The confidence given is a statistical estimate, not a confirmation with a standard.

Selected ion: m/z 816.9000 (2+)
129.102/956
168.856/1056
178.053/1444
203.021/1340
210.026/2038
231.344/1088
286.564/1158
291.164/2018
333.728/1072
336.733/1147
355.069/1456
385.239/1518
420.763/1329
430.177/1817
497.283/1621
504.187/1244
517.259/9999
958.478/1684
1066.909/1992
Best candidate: SGATMVQVNIDPESGK
P(correct): 60%
Labelled peaks:
517.26,y5
291.16,y3
430.18,b5-H2O
958.48,y9
129.10,y1-H2O

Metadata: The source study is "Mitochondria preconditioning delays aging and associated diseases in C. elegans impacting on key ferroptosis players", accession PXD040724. The biological material was derived from Caenorhabditis elegans. Conditions of this sample: material: whole worms; extract: tryptic digest of worm lysate. Protease: trypsin. Recorded on Q Exactive.